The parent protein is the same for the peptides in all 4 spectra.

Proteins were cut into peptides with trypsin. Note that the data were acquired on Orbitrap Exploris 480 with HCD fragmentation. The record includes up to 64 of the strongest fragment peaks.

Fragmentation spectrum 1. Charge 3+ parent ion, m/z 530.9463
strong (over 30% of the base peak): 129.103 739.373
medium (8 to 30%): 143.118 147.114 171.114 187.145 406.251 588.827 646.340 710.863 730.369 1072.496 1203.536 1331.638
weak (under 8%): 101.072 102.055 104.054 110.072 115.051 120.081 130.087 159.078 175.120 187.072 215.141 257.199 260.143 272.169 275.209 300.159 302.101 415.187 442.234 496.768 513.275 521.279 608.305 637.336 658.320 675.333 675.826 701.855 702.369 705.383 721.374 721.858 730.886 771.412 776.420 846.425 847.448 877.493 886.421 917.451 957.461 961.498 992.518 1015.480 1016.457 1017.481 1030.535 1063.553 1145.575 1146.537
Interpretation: LGEDLADRLSDMKK, almost certain, 99%
Peak identities:
immonium E: 102.055
immonium M: 104.054
y1-H2O: 129.103
y1-NH3: 130.087
a2: 143.118
y1: 147.114
int. GE-CO: 159.078
b2: 171.114
int. GE: 187.072
y2-H2O: 257.199
int. MK: 260.143
y2: 275.209
b3: 300.159
int. GED: 302.101
y3: 406.251
b4: 415.187
y8++: 496.768
y4: 521.279
y10++: 588.827
y5: 608.305
y11-H2O++: 637.336
y11++: 646.340
y12-H2O++: 701.855
y12++: 710.863
y13-H2O++: 730.369
y13++: 739.373
y7: 877.493
y8: 992.518
y9: 1063.553

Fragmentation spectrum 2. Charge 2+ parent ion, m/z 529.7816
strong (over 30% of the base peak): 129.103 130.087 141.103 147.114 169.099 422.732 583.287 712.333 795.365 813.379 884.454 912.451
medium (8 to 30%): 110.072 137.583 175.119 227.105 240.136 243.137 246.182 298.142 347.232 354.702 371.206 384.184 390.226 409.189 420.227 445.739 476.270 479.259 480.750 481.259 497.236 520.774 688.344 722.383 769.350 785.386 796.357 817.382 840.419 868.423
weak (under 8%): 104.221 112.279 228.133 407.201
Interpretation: VDRPDETVK, almost certain, 99%
Peak identities:
y1-H2O: 129.103
y1-NH3: 130.087
y1: 147.114
y2: 246.182
y3: 347.232
b3: 371.206
y7++: 422.732
y4: 476.270
precursor-H2O++: 520.774
b5: 583.287
b6: 712.333
a7: 785.386
b7-H2O: 795.365
b7-NH3: 796.357
b7: 813.379
a8: 884.454
b8: 912.451

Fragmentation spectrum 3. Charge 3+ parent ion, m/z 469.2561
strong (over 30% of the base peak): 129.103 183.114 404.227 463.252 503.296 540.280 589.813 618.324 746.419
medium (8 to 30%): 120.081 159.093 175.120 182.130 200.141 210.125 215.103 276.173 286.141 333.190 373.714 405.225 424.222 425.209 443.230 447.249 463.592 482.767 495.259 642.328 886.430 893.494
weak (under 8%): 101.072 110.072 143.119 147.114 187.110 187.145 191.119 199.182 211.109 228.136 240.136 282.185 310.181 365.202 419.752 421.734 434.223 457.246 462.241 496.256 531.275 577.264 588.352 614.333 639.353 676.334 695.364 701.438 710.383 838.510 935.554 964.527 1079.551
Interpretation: QVVDAFKDVASAR, almost certain, 99%
Peak identities:
a1: 101.072
immonium F: 120.081
y1: 175.120
int. VD-CO: 187.110
a2: 200.141
b2-H2O: 210.125
b2-NH3: 211.109
int. VD: 215.103
b2: 228.136
int. FK: 276.173
int. VDA: 286.141
b3-NH3: 310.181
y3: 333.190
y7-NH3++: 365.202
y7++: 373.714
y4: 404.227
b4-H2O: 424.222
b4-NH3: 425.209
b8-H2O++: 443.230
y8++: 447.249
int. DAFK: 462.241
precursor-H2O+++: 463.252
y9++: 482.767
b5-H2O: 495.259
y5: 503.296
y10-H2O++: 531.275
y10++: 540.280
y11++: 589.813
y6: 618.324
y12++: 639.353
b6-H2O: 642.328
y7: 746.419
b8-NH3: 886.430
y8: 893.494
y9: 964.527
y10: 1079.551

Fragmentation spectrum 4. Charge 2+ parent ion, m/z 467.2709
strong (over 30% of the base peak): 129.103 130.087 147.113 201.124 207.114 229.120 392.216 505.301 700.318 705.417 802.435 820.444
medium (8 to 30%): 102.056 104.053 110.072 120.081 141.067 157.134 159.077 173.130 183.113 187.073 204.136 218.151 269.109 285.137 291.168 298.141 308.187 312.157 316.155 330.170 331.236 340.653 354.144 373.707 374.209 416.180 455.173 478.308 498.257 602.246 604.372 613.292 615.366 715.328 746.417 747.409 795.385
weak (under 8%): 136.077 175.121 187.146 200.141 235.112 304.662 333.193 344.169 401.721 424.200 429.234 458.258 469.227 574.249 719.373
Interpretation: IDTVLTSGK, almost certain, 99%
Peak identities:
y1-H2O: 129.103
y1-NH3: 130.087
y1: 147.113
a2: 201.124
y2: 204.136
b2: 229.120
y3: 291.168
b3-H2O: 312.157
b3: 330.170
y4-H2O: 374.209
y4: 392.216
y8-H2O++: 401.721
b4: 429.234
precursor-H2O++: 458.258
y5: 505.301
y6: 604.372
y7: 705.417
y8-H2O: 802.435
y8: 820.444
Likely interfering peptide: GEMHFLAK, 2+, precursor 466.74. Ions: b2 187.073, y2 218.151, y3 331.236, b4 455.173, y4 478.308, b5 602.246, y5 615.366, b6 715.328

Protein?
Protein HflK (hflK, A0A4P6HPJ5, Solidesulfovibrio carbinolicus).

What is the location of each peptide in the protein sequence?
LGEDLADRLSDMKK (25-38), VDRPDETVK (160-168), IDTVLTSGK (184-192), QVVDAFKDVASAR (229-241).

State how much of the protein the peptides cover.
45 of 370 residues (12%).